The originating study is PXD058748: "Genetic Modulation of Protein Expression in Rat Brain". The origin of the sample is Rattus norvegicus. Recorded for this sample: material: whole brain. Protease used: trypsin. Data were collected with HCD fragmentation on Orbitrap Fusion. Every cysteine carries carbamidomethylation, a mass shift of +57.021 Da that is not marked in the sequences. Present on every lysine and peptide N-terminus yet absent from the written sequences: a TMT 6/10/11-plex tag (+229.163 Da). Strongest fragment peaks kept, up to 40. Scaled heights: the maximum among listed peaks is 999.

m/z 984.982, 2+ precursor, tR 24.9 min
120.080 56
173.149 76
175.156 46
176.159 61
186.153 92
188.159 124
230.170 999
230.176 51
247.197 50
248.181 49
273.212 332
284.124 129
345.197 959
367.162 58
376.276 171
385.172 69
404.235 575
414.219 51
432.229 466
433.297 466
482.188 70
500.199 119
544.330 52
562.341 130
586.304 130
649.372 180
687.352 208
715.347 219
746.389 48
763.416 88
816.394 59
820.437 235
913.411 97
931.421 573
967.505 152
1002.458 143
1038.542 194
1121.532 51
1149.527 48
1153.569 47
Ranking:
* DSPGETDAFGNSEGK (confidence 0.99)
PTMs: only the fixed ones
Monoisotopic mass: 1967.9478 Da
Intensity explained: 87%
Protein: Glutaminase kidney isoform, mitochondrial (Gls, P13264)
Precursor neutral mass: 1967.949 Da
Residues whose order the peaks leave open: P3-G4
Interpreted peaks: F immonium (120.08) | intact tag (230.17) | PGE internal (284.12) | b1 (345.20) | y1 (376.28) | PGET internal (385.17) | a2 (404.24) | b2-H2O (414.22) | b2 (432.23) | y2 (433.30) | PGETD internal (500.20) | y3-H2O (544.33) | y3 (562.34) | b4 (586.30) | y4 (649.37) | a5 (687.35) | b5 (715.35) | y5-NH3 (746.39) | y5 (763.42) | b6 (816.39) | y6 (820.44) | b7-H2O (913.41) | b7 (931.42) | y7 (967.51) | b8 (1002.46) | y8 (1038.54) | a9 (1121.53) | b9 (1149.53) | y9 (1153.57)